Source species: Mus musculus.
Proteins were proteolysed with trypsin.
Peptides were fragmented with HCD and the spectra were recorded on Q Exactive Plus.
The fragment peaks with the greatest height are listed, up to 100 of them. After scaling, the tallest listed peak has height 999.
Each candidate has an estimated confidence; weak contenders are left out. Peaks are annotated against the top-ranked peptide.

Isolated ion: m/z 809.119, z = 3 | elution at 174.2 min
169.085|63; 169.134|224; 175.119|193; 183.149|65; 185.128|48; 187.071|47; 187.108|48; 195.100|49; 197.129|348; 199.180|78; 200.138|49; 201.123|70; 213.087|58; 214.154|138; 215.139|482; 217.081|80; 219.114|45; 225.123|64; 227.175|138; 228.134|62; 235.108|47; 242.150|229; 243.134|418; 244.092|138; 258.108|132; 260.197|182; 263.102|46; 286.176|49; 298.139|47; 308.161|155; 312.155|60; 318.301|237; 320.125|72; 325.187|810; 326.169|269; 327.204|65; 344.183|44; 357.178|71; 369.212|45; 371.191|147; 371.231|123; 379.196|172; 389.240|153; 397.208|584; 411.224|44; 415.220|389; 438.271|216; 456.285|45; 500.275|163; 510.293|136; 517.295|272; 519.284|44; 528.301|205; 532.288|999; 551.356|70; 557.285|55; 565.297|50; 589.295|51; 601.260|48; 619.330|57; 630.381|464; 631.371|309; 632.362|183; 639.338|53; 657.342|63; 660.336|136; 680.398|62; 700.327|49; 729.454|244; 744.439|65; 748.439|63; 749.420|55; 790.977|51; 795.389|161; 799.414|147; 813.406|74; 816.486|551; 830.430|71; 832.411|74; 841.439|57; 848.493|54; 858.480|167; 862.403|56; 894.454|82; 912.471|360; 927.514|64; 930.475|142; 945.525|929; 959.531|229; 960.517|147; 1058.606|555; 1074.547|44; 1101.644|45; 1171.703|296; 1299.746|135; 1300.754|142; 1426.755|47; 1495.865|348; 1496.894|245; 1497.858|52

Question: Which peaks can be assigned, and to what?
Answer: y2 +LK 260.20, y3 +E 389.24, y4 +Q 517.30, y5 +L 630.38, y6 +V 729.45, y7 +S 816.49, y8 +E 945.53, y9 +L 1058.61, y10 +L 1171.70, y11 +Q 1299.75, y13 +PV 1495.87, y13(2+) 748.44, b2 +EI 243.13, b3 +T 344.18, b4 +A 415.22, b5 +I 528.30, b6 +E 657.34, b9 +SSV 930.48, y3-H2O 371.23, y4-NH3 500.28, y8-H2O 927.51, b2-H2O 225.12, b3-H2O 326.17, b4-H2O 397.21, b5-H2O 510.29, b6-H2O 639.34, b8-H2O 813.41, b9-H2O 912.47, a2 215.14, internal-VP-CO 169.13, internal-AI 185.13, internal-SV 187.11, internal-VP 197.13, internal-LL-CO 199.18, internal-VQ-CO 200.14, internal-QL-CO 214.15, internal-ES 217.08, internal-LL 227.18, internal-VQ 228.13, internal-QL 242.15, internal-QE 258.11, internal-ITA 286.18, internal-PVQ 325.19, internal-LQE 371.19, internal-PVQL 438.27, internal-PVQLL 551.36, internal-PVQLLE 680.40, y11 iso1 1300.75

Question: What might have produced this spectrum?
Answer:
1. EITAIESSVPVQLLESVLQELK (confidence 99%)